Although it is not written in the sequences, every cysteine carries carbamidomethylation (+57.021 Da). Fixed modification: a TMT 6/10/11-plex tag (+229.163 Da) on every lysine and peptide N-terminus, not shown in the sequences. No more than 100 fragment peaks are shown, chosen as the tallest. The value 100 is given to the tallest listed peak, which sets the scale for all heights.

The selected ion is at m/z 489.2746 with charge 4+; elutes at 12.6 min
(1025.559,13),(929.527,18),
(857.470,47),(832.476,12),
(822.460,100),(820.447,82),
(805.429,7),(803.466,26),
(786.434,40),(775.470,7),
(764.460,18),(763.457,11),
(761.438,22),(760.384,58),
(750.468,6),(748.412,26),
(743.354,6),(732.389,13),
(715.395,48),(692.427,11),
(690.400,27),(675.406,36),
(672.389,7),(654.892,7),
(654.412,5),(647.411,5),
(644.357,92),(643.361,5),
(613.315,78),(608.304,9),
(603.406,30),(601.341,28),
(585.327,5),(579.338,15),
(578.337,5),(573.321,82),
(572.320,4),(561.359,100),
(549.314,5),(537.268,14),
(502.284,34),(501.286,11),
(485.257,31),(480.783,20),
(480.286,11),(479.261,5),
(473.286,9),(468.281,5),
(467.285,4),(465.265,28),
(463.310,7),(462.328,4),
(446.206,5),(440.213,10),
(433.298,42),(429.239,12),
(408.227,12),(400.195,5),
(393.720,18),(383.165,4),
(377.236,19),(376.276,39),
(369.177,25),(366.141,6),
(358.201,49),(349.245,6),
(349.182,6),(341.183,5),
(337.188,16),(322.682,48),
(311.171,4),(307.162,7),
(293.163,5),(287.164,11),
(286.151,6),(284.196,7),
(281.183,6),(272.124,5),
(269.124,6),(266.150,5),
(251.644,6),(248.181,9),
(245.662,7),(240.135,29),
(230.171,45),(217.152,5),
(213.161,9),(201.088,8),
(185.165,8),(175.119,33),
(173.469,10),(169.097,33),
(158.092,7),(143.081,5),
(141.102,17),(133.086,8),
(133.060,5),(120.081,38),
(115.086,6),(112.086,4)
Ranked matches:
#1 SGGAAAAAAPAPAAEAGGK | 99%
Modified residues: only the fixed ones
Calculated mass: 1953.0685 Da
Precursor error: +0.4 ppm
Explained intensity: 42%
Species: Chlamydomonas reinhardtii
Measured neutral mass: 1953.069 Da
Annotated peaks:
217.152	y2(2+)
230.171	tag ion
240.135	AAP internal
245.662	y3(2+)
266.150	PAP internal
272.124	AAE internal
281.183	y4(2+)
311.171	AAAP internal
337.188	y5-NH3(2+)
369.177	PAAE internal
376.276	y1
408.227	y7-NH3(2+)
433.298	y2
440.213	PAAEA internal
465.265	y8(2+)
502.284	b4
537.268	PAPAAE internal
549.314	y10(2+)
561.359	y4
573.321	b5
644.357	b6
672.389	y5-H2O
690.400	y5
715.395	b7
761.438	y6
786.434	b8
832.476	y7
857.470	b9
929.527	y8
1025.559	b11

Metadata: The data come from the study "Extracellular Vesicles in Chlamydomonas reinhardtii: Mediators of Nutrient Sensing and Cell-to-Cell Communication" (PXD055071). The biological material was derived from Chlamydomonas reinhardtii. Conditions of this sample: material: extracellular vesicles from culture medium. Proteolytic enzyme: trypsin. Recorded with HCD fragmentation (instrument: Orbitrap Fusion).